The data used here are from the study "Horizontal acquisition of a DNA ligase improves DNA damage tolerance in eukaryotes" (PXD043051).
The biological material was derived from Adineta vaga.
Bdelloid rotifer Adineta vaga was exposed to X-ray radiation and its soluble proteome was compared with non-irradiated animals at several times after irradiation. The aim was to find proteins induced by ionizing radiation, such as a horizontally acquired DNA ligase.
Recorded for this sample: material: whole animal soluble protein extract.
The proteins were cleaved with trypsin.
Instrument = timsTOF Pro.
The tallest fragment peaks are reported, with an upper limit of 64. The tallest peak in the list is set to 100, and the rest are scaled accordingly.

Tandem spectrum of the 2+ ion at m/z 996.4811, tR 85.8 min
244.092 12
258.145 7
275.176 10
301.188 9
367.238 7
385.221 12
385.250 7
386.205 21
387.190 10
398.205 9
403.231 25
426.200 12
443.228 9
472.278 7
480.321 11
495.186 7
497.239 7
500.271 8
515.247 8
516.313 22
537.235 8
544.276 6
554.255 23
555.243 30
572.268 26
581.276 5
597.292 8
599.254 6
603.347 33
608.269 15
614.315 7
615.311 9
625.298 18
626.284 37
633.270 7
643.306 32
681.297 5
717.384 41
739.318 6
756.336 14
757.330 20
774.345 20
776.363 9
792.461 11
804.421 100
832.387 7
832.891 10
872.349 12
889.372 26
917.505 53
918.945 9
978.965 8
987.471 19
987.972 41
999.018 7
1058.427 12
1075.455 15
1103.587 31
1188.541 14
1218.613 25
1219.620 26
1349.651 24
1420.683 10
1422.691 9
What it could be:
1. GTGLNEAMDW(ox)LANSLQQK [99%]
PTMs: oxidation on W10
Share of listed intensity explained: 60%
Bond coverage: 10 of 17
Order not fixed by the main ion series: G1-L4, W10-A12, Q16-K18
Annotation:
244.092 12 int(NE)
258.145 7 y2-17
275.176 10 unknown
301.188 9 unknown
367.238 7 unknown
385.221 12 y3-18
385.250 7 unknown
386.205 21 y3-17
387.190 10 unknown
398.205 9 unknown
403.231 25 y3
426.200 12 b5-17
443.228 9 b5
472.278 7 unknown
480.321 11 unknown
495.186 7 unknown
497.239 7 unknown
500.271 8 unknown
515.247 8 unknown
516.313 22 y4
537.235 8 unknown
544.276 6 a6
554.255 23 b6-18
555.243 30 b6-17
572.268 26 b6
581.276 5 unknown
597.292 8 unknown
599.254 6 unknown
603.347 33 y5
608.269 15 unknown
614.315 7 unknown
615.311 9 a7
625.298 18 b7-18
626.284 37 b7-17
633.270 7 unknown
643.306 32 b7
681.297 5 unknown
717.384 41 y6
739.318 6 unknown
756.336 14 b8-18
757.330 20 unknown
774.345 20 b8
776.363 9 unknown
792.461 11 unknown
804.421 100 unknown
832.387 7 y14(2+)
832.891 10 y14(2+) M+1
872.349 12 b9-17
889.372 26 b9
917.505 53 unknown
918.945 9 unknown
978.965 8 unknown
987.471 19 precursor-18(2+)
987.972 41 precursor-17(2+)
999.018 7 unknown
1058.427 12 unknown
1075.455 15 unknown
1103.587 31 y9
1188.541 14 unknown
1218.613 25 y10
1219.620 26 y10 M+1
1349.651 24 y11
1420.683 10 y12
1422.691 9 unknown